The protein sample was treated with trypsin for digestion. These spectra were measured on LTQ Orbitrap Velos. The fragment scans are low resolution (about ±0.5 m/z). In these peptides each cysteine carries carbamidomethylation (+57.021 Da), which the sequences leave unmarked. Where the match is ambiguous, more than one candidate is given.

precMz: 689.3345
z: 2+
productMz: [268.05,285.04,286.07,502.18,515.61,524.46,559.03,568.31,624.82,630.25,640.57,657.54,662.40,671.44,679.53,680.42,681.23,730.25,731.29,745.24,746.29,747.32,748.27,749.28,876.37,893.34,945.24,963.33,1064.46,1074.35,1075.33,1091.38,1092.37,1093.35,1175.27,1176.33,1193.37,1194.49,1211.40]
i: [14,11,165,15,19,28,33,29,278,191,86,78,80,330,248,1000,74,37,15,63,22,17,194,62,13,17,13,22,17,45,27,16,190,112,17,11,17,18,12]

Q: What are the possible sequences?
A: ELSHR(+10)DQSETR(+10) (0.99)

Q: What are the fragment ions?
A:
286.07: y2
502.18: y4
568.31: y9^2
624.82: y10^2
630.25: y5
680.42: p-H2O^2
730.25: b6-H2O
745.24: y6
746.29: y6 M+1
748.27: b6
749.28: b6 M+1
876.37: b7
893.34: y7-H2O
963.33: b8
1074.35: b9-H2O
1092.37: b9
1093.35: b9 M+1

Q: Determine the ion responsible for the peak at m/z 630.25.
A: The ion y5 gives the peak at m/z 630.25; it corresponds to the last 5 residues (QSETR), charge 1+.